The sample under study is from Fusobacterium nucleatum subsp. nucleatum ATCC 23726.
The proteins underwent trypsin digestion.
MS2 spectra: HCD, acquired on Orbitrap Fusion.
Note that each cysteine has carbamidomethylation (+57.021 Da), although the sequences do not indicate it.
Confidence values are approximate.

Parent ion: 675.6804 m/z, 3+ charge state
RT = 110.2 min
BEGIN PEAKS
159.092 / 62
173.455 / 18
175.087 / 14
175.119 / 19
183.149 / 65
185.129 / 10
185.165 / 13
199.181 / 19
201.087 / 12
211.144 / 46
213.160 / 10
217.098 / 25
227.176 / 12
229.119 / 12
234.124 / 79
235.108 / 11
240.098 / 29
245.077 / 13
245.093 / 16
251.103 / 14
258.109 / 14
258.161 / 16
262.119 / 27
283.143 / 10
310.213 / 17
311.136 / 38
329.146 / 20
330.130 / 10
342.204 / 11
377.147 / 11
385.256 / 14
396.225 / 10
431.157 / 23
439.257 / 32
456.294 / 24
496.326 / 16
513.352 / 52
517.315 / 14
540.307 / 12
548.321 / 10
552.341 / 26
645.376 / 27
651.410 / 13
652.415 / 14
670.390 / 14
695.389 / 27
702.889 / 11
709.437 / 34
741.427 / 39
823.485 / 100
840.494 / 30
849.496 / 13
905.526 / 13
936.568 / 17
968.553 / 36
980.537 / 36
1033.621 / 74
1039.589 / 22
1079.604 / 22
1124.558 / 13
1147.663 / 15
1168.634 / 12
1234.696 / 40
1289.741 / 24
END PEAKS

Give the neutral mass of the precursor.
Taking the proton mass 1.00728 off the m/z and then multiplying by 3 gives 2024.019 Da.

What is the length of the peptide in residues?
16 residues.

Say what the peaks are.
513.352 y4 | 823.485 y6 +FY | 936.568 y7 +I | 1033.621 y8 +P | 517.315 y8++ | 1147.663 y9 +N | 1234.696 y10 +S | 262.119 b2 +NF | 377.147 b3 +D | 496.326 y4-NH3 | 245.093 b2-NH3 | 234.124 a2 | 431.157 internal DEW | 159.092 W immonium

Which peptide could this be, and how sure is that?
NFDEWVSNPIFYPIRK (prob. 0.99)

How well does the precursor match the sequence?
Expected m/z 675.6791; deviation +1.9 ppm.

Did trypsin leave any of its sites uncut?
Yes, 1: after R15.